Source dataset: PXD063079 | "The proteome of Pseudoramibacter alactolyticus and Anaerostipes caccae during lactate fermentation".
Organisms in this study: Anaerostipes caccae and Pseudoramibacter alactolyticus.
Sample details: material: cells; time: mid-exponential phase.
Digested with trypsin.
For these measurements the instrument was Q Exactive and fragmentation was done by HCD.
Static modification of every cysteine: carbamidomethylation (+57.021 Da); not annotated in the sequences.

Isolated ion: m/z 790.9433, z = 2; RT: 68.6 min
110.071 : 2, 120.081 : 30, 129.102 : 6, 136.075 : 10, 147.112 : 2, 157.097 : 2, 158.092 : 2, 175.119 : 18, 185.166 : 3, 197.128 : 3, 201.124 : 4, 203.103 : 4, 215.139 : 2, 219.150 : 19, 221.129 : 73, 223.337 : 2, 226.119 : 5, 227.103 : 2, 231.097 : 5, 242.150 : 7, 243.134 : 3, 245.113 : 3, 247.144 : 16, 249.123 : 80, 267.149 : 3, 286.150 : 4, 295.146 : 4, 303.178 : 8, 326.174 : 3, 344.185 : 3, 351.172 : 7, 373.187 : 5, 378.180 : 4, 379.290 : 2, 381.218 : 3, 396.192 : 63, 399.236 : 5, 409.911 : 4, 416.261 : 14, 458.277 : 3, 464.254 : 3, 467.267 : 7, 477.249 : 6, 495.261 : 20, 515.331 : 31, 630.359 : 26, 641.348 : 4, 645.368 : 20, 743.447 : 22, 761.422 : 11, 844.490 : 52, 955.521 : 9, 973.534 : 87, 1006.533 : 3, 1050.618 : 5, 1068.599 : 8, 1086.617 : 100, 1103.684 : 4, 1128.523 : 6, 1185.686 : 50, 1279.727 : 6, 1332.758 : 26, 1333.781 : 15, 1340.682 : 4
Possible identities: {"TFFVLETLDVLQR": 0.99}
Theoretical neutral mass: 1579.8610 Da | Cleavages seen: 11 of 12 | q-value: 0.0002 | Protein: EDD domain protein, DegV family (ANACAC_00156, B0M9I8) | Protein positions: 156-168 | Organism: Anaerostipes caccae | Residues whose order the peaks leave open: T1-F2
Fragment ions: 120.081 [immonium F], 158.092 [y1-NH3+], 175.119 [y1+], 197.128 [internal-TL-H2O], 203.103 [internal-ET-CO], 215.139 [internal-TL], 219.150 [internal-FV-CO], 221.129 [a2+], 231.097 [internal-ET], 242.150 [internal-LQ], 243.134 [internal-LE], 247.144 [internal-FV], 249.123 [b2+], 267.149 [internal-FF-CO], 286.150 [y2-NH3+], 295.146 [internal-FF], 303.178 [y2+], 378.180 [b3-H2O+], 396.192 [b3+], 399.236 [y3-NH3+], 416.261 [y3+], 467.267 [a4+], 477.249 [b4-H2O+], 495.261 [b4+], 515.331 [y4+], 630.359 [y5+], 743.447 [y6+], 844.490 [y7+], 955.521 [y8-H2O+], 973.534 [y8+], 1068.599 [y9-H2O+], 1086.617 [y9+], 1185.686 [y10+], 1332.758 [y11+]